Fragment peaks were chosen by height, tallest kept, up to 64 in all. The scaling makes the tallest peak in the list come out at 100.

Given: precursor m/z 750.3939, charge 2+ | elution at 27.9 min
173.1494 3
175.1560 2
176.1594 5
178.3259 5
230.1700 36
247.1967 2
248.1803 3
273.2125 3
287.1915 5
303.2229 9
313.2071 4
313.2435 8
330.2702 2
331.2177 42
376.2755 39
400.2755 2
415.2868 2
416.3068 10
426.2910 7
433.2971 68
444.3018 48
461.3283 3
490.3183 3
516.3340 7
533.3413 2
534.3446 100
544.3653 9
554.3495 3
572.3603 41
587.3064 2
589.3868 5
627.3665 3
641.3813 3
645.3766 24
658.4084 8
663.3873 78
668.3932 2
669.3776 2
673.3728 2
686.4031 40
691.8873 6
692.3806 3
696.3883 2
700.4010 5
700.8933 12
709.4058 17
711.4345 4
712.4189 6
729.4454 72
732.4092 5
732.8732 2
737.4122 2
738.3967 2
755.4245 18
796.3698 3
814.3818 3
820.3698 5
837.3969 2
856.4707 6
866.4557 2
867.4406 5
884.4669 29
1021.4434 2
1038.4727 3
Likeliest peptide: [+229.1629]-TLQNC[+47.9847]ETGK[+229.1629]
How sure: strong, 90%
Molecular formula: C55[13C]8H108N14[15N]2O23S
Theoretical neutral mass: 1498.7703 Da
Error: +2.0 ppm
Matched intensity: 69%
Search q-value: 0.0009
Organism: Mus musculus
Precursor neutral mass: 1498.773 Da
Assigned peaks:
173.1494 3 unknown
175.1560 2 unknown
176.1594 5 unknown
178.3259 5 unknown
230.1700 36 cleaved tag
247.1967 2 unknown
248.1803 3 unknown
273.2125 3 unknown
287.1915 5 unknown
303.2229 9 a1+
313.2071 4 unknown
313.2435 8 unknown
330.2702 2 unknown
331.2177 42 b1+
376.2755 39 y1+
400.2755 2 unknown
415.2868 2 y2-H2O+
416.3068 10 a2+
426.2910 7 b2-H2O+
433.2971 68 y2+
444.3018 48 b2+
461.3283 3 unknown
490.3183 3 unknown
516.3340 7 y3-H2O+
533.3413 2 unknown
534.3446 100 y3+
544.3653 9 a3+
554.3495 3 b3-H2O+
572.3603 41 b3+
587.3064 2 unknown
589.3868 5 unknown
627.3665 3 unknown
641.3813 3 unknown
645.3766 24 y4-H2O+
658.4084 8 a4+
663.3873 78 y4+
668.3932 2 b4-H2O+
669.3776 2 b4-NH3+
673.3728 2 unknown
686.4031 40 b4+
691.8873 6 unknown
692.3806 3 unknown
696.3883 2 unknown
700.4010 5 unknown
700.8933 12 unknown
709.4058 17 unknown
711.4345 4 unknown
712.4189 6 unknown
729.4454 72 unknown
732.4092 5 unknown
732.8732 2 unknown
737.4122 2 unknown
738.3967 2 unknown
755.4245 18 unknown
796.3698 3 y5-H2O+
814.3818 3 y5+
820.3698 5 b5-NH3+
837.3969 2 b5+
856.4707 6 unknown
866.4557 2 unknown
867.4406 5 unknown
884.4669 29 unknown
1021.4434 2 unknown
1038.4727 3 y7-H2O+

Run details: Organism(s): Mus musculus. Recorded for this sample: strain: C57BL/6J; material: quadriceps muscle; extract: TiO2 phosphopeptide enrichment (acetyl-lysine flow-through); sex: male; mixed groups: young, aged, aged + Corylin, pooled reference. Digestion was done with trypsin. The instrument was Orbitrap Fusion Lumos.